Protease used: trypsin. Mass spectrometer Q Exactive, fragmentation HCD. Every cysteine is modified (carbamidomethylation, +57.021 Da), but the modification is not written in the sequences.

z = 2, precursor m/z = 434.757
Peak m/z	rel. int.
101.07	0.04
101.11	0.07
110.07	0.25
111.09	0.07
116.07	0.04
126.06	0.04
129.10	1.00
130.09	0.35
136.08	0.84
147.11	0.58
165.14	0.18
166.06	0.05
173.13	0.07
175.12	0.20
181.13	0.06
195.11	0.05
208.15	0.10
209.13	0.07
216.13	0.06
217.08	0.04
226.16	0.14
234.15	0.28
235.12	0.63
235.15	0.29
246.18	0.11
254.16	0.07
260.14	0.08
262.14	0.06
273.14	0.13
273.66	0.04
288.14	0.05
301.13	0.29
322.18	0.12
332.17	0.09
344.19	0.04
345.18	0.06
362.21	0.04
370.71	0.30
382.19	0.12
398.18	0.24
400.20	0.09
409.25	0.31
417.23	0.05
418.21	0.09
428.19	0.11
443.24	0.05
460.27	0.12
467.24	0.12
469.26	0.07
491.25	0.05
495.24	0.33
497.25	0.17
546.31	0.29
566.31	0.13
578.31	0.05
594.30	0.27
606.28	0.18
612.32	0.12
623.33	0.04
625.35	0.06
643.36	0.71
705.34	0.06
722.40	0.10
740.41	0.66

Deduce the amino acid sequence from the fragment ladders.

The precursor's neutral mass is 867.499 Da, given m/z 434.757 and charge 2+.

y ladder as read from the C-terminus, with water plus a proton (19.018) as the base:
y1 147.11: +128.09 = K
y2 246.18: +99.07 = V
y3 409.25: +163.07 = Y
y4 546.31: +137.06 = H
y5 643.36: +97.05 = P
y6 740.41: +97.05 = P
Last y -> MH+ (whole peptide): 128.10 = K

Here is the b series, read from the N-terminus and starting from a proton (1.007):
b2 226.16: +225.15 = perhaps K + P (order unknown)
b4 460.27: +234.11 = perhaps A + Y, or F + S, or H + P (order unknown)
b5 623.33: +163.06 = Y
b6 722.40: +99.07 = V
Last b -> MH+ - H2O (whole peptide): 128.10 = K

Result: KPPHYVK, 867.497 Da (calculated).

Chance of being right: 99%
Ions assigned:
* 101.11 = a1
* 110.07 = H immonium
* 129.10 = y1-H2O
* 130.09 = y1-NH3
* 136.08 = Y immonium
* 147.11 = y1
* 195.11 = PP internal
* 208.15 = b2-H2O
* 209.13 = b2-NH3
* 226.16 = b2
* 235.12 = PH internal
* 246.18 = y2
* 273.14 = HY-CO internal
* 273.66 = y4(2+)
* 301.13 = HY internal
* 322.18 = y5(2+)
* 332.17 = PPH internal
* 370.71 = y6(2+)
* 398.18 = PHY internal
* 400.20 = HYV internal
* 409.25 = y3
* 443.24 = b4-NH3
* 460.27 = b4
* 495.24 = PPHY internal
* 497.25 = PHYV internal
* 546.31 = y4
* 594.30 = PPHYV internal
* 623.33 = b5
* 643.36 = y5
* 722.40 = b6
* 740.41 = y6